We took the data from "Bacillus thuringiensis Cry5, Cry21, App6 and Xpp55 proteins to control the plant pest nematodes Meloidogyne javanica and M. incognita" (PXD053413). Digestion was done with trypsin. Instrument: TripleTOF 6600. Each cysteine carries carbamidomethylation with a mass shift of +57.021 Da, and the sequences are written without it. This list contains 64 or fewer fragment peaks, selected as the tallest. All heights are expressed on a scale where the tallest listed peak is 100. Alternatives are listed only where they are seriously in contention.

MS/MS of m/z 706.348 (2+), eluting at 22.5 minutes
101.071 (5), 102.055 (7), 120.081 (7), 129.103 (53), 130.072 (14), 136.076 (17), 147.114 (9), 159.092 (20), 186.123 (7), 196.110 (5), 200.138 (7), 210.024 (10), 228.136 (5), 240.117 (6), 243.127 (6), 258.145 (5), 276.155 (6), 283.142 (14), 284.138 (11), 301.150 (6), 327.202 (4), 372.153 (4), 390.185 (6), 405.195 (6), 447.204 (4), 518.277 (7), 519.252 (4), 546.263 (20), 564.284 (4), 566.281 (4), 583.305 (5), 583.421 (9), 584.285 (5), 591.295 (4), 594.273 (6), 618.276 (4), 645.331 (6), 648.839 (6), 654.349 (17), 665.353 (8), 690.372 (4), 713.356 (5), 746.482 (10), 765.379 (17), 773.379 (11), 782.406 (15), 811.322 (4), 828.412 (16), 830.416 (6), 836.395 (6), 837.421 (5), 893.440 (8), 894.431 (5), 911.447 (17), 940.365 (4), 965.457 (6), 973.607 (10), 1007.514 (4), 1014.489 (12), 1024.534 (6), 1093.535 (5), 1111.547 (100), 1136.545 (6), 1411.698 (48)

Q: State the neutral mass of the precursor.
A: Applying (m/z − 1.00728) × 2 yields 1410.681 Da.

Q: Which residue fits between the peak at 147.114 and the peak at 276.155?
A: The interval measures 129.041 and matches glutamate (E), residue mass 129.043.

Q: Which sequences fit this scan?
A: DGKPWYFLEEK
Match probability: 99%
Could also be: none in contention

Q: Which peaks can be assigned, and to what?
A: imm. E at 102.055, imm. F at 120.081, y1-H2O at 129.103, imm. Y at 136.076, y1 at 147.114, imm. W at 159.092, y2-H2O at 258.145, y2 at 276.155, b3-H2O at 283.142, b3 at 301.150, y3 at 405.195, internal-PWY at 447.204, y4 at 518.277, b5-H2O at 566.281, b5 at 584.285, internal-PWYF at 594.273, y10^2 at 648.839, y5 at 665.353, y6 at 828.412, internal-PWYFLE at 836.395, b7 at 894.431, b8 at 1007.514, y7 at 1014.489, y8-H2O at 1093.535, y8 at 1111.547, b9 at 1136.545, precursor at 1411.698